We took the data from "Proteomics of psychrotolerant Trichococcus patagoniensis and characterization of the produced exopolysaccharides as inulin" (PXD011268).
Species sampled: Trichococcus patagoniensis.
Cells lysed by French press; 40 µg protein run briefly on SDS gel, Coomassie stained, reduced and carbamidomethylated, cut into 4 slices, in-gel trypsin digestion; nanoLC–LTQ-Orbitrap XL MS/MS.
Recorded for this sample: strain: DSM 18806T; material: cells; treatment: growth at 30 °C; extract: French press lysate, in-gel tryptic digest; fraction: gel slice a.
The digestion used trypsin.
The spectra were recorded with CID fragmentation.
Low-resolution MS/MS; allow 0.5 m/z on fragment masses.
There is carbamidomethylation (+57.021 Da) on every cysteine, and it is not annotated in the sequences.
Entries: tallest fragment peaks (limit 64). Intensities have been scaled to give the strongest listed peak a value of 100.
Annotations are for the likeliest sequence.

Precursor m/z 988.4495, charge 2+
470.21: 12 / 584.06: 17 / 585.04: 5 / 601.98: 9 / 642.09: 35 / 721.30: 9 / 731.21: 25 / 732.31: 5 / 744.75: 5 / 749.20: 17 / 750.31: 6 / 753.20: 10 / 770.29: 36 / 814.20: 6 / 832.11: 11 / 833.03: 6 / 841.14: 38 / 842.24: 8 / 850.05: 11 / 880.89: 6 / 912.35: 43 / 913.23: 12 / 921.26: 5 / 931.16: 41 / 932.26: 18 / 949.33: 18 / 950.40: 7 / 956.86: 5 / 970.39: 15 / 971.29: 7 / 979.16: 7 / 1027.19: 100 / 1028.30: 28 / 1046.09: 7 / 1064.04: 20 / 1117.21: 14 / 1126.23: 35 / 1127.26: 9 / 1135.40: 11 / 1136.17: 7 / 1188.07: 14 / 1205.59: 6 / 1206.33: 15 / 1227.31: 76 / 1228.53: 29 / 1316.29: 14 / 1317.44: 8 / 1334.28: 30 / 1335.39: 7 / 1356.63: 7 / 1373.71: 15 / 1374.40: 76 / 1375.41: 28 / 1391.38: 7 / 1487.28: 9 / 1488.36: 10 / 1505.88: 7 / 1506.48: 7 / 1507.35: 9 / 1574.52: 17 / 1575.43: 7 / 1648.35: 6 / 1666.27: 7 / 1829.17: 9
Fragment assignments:
470.21 y3
642.09 y5
770.29 y6
841.14 y7
912.35 y8
1027.19 y9
1126.23 y10
1227.31 y11
1374.40 y12
1574.52 y14
880.89 y15^2
601.98 b6
749.20 b7
949.33 b9
1135.40 b11
1206.33 b12
1391.38 b14
1506.48 b15
584.06 b6-H2O
731.21 b7-H2O
832.11 b8-H2O
721.30 a7
921.26 a9
979.16 p-H2O^2
732.31 b7-H2O 13C
750.31 b7 13C
833.03 b8-H2O 13C
842.24 y7 13C
913.23 y8 13C
950.40 b9 13C
1028.30 y9 13C
1127.26 y10 13C
1375.41 y12 13C
1575.43 y14 13C
Likeliest peptide: TGGWSLFTVDAAQGDCYK
Posterior probability: 99%
Modified residues: only the fixed ones
Formula: C87H126N22O29S
Monoisotopic mass: 1974.8782 Da
Error: +3.2 ppm
Explained intensity: 68%
Bond coverage: 12 of 17
Taxon: Trichococcus patagoniensis
Measured neutral mass: 1974.884 Da